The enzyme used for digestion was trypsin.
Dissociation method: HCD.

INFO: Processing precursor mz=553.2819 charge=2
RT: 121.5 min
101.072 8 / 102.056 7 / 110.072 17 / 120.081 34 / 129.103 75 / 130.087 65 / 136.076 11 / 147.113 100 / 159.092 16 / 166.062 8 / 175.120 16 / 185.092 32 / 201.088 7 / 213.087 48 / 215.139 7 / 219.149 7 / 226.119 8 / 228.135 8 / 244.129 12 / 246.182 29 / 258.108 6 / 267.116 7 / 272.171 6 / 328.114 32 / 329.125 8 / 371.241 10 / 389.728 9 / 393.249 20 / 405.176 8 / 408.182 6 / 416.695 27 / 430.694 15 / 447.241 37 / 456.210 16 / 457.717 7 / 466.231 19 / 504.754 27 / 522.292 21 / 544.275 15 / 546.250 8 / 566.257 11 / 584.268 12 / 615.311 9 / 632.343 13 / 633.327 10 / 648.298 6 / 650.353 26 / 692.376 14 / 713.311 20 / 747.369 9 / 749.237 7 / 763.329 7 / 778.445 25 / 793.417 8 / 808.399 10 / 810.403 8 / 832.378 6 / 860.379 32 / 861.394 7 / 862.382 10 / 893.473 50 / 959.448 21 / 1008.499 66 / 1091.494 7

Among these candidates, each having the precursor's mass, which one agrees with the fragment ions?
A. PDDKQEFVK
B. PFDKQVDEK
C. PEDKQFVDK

Candidate A: PDDKQEFVK.

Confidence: confident, 99%
Peaks accounted for: 101.07: Q immonium; 102.06: E immonium; 120.08: F immonium; 129.10: y1-H2O; 130.09: y1-NH3; 147.11: y1; 185.09: a2; 213.09: b2; 244.13: internal DK; 246.18: y2; 258.11: internal QE; 328.11: b3; 389.73: y6^2; 393.25: y3; 405.18: internal QEF; 430.69: b7^2; 447.24: y7^2; 456.21: b4; 504.75: y8^2; 522.29: y4; 544.28: p-H2O^2; 566.26: b5-H2O; 584.27: b5; 632.34: y5-H2O; 633.33: y5-NH3; 650.35: y5; 713.31: b6; 778.45: y6; 860.38: b7; 893.47: y7; 959.45: b8; 1008.50: y8